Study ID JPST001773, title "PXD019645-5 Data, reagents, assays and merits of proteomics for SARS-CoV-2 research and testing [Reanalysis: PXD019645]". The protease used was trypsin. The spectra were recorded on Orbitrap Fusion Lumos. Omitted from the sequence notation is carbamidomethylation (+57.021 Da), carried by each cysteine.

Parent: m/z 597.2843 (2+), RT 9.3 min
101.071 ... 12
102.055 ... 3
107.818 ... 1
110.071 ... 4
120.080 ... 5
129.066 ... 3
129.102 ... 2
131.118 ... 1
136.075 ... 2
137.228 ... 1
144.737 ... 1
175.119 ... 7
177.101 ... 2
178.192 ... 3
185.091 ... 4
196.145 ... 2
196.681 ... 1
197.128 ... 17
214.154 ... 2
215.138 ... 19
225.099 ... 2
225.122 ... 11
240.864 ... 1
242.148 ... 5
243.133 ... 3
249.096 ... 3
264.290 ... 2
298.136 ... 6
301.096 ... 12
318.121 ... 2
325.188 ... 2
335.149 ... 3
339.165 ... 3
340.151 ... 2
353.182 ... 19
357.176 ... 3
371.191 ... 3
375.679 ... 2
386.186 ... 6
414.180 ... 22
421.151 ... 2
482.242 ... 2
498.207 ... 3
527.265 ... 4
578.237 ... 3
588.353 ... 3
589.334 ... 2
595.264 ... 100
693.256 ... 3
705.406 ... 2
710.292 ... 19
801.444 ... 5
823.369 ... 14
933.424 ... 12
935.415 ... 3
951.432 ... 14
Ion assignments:
175.12: y1
335.15: y2
498.21: y3
595.26: y4
298.14: y4²⁺
710.29: y5
823.37: y6
951.43: y7
243.13: b2
371.19: b3
318.12: y2-NH3
578.24: y4-NH3
693.26: y5-NH3
933.42: y7-H2O
225.12: b2-H2O
353.18: b3-H2O
102.06: a1
215.14: a2
214.15: internal IQ-CO
242.15: internal IQ
357.18: internal QLD
421.15: internal PYC
101.07: Q immonium
136.08: Y immonium
Rank 1: EIQLDPYCR
Match probability: 0.50
Also possible: ELQLDPYCR 0.50
Neutral mass: 1192.554 Da